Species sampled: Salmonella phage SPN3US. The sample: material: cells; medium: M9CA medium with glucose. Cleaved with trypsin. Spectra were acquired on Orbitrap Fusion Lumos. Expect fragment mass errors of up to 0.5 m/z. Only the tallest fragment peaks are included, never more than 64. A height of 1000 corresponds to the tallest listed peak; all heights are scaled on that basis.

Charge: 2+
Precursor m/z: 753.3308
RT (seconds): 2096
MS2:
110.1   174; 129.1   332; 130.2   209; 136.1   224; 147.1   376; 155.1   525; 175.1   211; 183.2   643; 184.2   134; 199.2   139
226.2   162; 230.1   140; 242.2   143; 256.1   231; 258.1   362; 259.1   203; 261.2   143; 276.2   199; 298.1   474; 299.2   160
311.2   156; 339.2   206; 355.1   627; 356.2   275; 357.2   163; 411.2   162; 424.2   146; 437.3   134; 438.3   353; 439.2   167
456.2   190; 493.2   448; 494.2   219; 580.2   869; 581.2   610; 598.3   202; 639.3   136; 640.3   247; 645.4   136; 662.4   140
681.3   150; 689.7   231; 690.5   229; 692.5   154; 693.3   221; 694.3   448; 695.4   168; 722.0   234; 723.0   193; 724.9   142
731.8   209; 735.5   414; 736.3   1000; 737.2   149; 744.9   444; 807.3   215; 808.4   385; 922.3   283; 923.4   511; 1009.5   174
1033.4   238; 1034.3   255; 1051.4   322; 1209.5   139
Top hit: [Delta:H(2)C(2)]-VGDGTQDNLSGC[Carbamidomethyl]EK
Chance of being right: 90%
PTMs: an acetaldehyde adduct on the N-terminus and carbamidomethylation on C12
Monoisotopic mass: 1504.6464 Da
Intensity explained: 38%
Backbone bonds with an ion: 11 of 13
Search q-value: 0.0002
Measured neutral mass: 1504.647 Da
Assigned peaks: 129.1 [y1-H2O+], 147.1 [y1+], 155.1 [a2+], 183.2 [b2+], 258.1 [y2-H2O+], 276.2 [y2+], 298.1 [b3+], 355.1 [b4+], 438.3 [b5-H2O+], 456.2 [b5+], 493.2 [y4+], 580.2 [y5+], 662.4 [y12++], 681.3 [b7-H2O+], 693.3 [y6+], 807.3 [y7+], 922.3 [y8+], 1033.4 [y9-NH3+]